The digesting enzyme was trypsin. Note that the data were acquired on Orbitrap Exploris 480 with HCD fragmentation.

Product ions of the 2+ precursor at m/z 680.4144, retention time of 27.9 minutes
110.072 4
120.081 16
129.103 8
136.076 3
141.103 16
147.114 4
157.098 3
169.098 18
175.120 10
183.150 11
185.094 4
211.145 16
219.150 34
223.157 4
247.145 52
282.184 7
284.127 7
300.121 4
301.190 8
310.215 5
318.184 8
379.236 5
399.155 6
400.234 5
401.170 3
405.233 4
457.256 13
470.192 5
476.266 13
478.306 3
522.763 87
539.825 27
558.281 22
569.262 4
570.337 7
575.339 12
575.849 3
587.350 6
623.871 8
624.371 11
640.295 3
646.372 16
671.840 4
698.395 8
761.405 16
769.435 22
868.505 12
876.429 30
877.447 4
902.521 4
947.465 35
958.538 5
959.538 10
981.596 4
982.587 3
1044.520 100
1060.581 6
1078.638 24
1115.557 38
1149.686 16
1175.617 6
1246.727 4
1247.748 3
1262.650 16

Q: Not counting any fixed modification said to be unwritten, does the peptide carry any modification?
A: No modification to report.

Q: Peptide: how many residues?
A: Residues: 14.

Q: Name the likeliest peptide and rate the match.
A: IPAPLVAQLGPAGR (prob. 99%)

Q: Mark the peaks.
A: 175.120 y1, 183.150 a2, 211.145 b2, 282.184 b3, 310.215 PLV internal, 379.236 b4, 400.234 y4, 457.256 y5, 478.306 PAPLV internal, 539.825 y11^2, 570.337 y6, 575.339 y12^2, 623.871 y13^2, 624.371 y13^2 13C, 698.395 y7, 769.435 y8, 868.505 y9, 981.596 y10, 1078.638 y11, 1149.686 y12, 1246.727 y13
Likely interfering peptide: VFAPADDAVAVMR (2+), giving 247.145 b2, 318.184 b3, 405.233 y3, 476.266 y4, 646.372 y6, 761.405 y7, 876.429 y8, 947.465 y9, 1044.520 y10, 1115.557 y11